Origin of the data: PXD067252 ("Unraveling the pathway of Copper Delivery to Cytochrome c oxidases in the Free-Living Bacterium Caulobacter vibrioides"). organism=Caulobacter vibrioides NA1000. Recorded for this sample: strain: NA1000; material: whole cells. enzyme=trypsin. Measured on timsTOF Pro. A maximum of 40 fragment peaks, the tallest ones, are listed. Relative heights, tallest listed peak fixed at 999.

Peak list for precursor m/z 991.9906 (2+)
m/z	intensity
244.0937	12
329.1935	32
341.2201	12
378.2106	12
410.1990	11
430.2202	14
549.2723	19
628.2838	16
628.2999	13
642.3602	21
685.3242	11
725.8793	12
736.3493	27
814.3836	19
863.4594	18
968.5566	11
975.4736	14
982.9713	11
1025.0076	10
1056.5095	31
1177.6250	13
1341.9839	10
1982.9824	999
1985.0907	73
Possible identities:
1. EAGEGLAWLHLAGEGYPGR (0.90)
Mass error: +1.0 ppm
Share of listed intensity explained: 79%
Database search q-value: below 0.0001
Protein: Homoserine kinase (thrB, B8H4W6)
Species: Caulobacter vibrioides
Precursor neutral mass: 1981.967 Da
Peak assignments:
1982.9824  precursor
329.1935  y3
1056.5095  y10
814.3836  b8
549.2723  y5
628.2999  b7
982.9713  precursor-H2O++